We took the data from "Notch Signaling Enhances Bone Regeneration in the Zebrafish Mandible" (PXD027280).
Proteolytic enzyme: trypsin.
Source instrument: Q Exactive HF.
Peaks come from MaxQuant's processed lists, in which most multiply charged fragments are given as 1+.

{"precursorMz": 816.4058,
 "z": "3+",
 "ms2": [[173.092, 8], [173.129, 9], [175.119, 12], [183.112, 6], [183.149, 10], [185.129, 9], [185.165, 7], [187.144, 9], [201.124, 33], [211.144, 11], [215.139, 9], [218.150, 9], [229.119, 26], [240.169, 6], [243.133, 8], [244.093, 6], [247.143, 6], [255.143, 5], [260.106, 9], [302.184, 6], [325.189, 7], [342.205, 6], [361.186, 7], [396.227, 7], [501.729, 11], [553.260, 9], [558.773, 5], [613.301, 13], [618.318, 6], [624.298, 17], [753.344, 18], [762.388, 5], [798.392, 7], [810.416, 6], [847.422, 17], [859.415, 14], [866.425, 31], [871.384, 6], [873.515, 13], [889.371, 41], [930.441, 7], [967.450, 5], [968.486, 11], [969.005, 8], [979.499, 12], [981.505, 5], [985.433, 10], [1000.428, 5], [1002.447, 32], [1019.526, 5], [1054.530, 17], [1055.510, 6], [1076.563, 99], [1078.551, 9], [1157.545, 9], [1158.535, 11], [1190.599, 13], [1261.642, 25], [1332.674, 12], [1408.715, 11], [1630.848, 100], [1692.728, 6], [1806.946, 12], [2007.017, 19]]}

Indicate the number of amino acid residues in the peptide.
The peptide is 23 residues long.

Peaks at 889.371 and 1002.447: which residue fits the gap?
Spacing 113.076 -> leucine or isoleucine (L/I), residue mass 113.084.

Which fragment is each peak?
218.150,y2
553.260,y5
624.298,y6
753.344,y7
866.425,y8
979.499,y9
1076.563,y10
1190.599,y11
1261.642,y12
1332.674,y13
260.106,b2
889.371,b8
1002.447,b9
201.124,y2-NH3
985.433,b9-NH3
183.149,PL-CO internal
185.129,IA internal
211.144,PL internal
215.139,LE-CO internal
243.133,LE internal
244.093,DQ internal
325.189,NPL internal
396.227,ANPL internal

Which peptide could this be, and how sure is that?
  MQGSLEDQIIAANPLLEAYGN(+0.98)AK: 0.95

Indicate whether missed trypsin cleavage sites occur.
Count: 0.

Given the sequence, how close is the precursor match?
m/z calculated: 816.4089. Resulting error: -3.8 ppm.

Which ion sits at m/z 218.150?
The ion y2 accounts for m/z 218.150: the last 2 residues (AK), charge 1+.